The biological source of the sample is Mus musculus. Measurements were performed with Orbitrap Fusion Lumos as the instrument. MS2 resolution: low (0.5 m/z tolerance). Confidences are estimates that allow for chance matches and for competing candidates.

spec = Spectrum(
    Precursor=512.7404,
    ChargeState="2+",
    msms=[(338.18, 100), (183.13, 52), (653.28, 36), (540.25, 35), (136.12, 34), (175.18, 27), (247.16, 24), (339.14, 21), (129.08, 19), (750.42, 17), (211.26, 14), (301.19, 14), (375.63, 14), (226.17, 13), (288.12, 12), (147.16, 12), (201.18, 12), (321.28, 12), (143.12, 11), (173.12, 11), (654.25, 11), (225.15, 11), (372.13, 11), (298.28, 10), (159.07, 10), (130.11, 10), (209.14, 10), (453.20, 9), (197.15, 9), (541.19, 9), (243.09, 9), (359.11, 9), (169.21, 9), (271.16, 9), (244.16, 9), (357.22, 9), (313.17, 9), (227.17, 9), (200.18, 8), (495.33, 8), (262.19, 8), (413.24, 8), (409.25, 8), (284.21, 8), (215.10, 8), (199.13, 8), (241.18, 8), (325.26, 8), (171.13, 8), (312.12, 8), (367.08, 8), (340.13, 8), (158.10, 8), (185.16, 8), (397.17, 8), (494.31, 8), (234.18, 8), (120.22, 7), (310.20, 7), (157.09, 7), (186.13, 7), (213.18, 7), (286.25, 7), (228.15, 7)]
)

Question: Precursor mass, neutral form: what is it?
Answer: The calculation (m/z − 1.00728) × 2 returns 1023.466 Da.

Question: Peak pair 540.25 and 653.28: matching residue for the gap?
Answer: That is a gap of 113.03, so it matches leucine or isoleucine (L/I) (residue mass 113.08).

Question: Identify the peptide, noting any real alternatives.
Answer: {"[-17.0265]-QYPLSDYR": "99%"}

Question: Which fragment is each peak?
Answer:
ion	m/z
imm. Y	136.12
y1-H2O	157.09
y1-NH3	158.10
y1	175.18
a2	247.16
y2	338.18
b3	372.13
y3	453.20
y4	540.25
y4 isotope	541.19
y5	653.28
y5 isotope	654.25
y6	750.42